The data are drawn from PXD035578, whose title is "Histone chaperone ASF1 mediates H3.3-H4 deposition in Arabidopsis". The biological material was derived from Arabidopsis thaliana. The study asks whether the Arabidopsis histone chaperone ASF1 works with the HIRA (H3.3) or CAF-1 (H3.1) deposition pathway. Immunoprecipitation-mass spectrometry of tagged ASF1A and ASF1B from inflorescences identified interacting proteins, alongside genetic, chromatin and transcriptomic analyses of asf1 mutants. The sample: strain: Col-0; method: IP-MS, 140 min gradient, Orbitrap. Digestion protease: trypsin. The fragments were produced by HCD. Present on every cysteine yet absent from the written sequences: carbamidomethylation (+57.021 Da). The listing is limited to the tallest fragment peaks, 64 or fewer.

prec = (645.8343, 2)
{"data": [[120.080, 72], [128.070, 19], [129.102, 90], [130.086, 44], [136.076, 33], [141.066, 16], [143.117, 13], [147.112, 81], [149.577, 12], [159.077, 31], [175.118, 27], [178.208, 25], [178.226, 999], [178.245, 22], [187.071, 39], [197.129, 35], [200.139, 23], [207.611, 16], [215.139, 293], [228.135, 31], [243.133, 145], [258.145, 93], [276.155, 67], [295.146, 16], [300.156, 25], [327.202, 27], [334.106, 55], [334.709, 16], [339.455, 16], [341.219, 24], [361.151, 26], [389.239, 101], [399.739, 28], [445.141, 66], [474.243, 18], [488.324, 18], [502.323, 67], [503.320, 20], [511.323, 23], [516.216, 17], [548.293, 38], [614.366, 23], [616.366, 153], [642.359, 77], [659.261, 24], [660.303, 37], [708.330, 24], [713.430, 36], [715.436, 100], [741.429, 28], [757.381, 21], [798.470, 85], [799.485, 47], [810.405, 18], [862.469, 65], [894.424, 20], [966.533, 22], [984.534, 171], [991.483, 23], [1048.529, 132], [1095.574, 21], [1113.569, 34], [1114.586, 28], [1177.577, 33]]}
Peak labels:
147.11,y1+
276.16,y2+
389.24,y3+
502.32,y4+
616.37,y5+
715.44,y6+
862.47,y7+
1048.53,y9+
1177.58,y10+
243.13,b2+
300.16,b3+
129.10,y1-H2O+
130.09,y1-NH3+
258.15,y2-H2O+
798.47,y7-CH4SO+
984.53,y9-CH4SO+
215.14,a2+
327.20,int(VNL)
334.11,int(GEM(+15.99))
341.22,int(NLL)
361.15,int(M(+15.99)VN)
Possible identities:
1) LEGEM(+15.99)VNLLEK (99%)
Chemical formula: C55H95N13O20S
Calculated mass: 1289.6537 Da
Error: +0.3 ppm